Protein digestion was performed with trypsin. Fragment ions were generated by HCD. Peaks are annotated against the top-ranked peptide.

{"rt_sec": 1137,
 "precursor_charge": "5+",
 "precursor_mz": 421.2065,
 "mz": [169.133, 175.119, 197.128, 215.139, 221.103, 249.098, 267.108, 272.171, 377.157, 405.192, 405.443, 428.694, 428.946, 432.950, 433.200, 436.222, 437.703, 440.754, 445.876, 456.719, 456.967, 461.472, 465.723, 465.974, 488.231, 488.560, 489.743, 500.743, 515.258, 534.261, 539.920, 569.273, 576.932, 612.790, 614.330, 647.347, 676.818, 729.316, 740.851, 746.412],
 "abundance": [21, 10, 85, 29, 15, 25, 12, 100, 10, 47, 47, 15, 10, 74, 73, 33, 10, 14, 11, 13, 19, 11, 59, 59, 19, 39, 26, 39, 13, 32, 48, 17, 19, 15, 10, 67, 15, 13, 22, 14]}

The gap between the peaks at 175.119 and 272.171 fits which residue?
The separation is 97.052, consistent with proline (P) at residue mass 97.053.

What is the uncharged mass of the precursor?
2100.996 Da, the result of (m/z minus 1.00728) times 5.

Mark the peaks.
175.119 is y1; 272.171 is y2; 436.222 is y7^2+; 500.743 is y8^2+; 569.273 is y9^2+; 612.790 is y10^2+; 676.818 is y11^2+; 740.851 is y12^2+; 539.920 is y13^3+; 215.139 is a2

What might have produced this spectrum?
ELLEHQQSHEGERQEPR 99%

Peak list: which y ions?
y1, y2, y7, y8, y9, y10, y11, y12 and y13.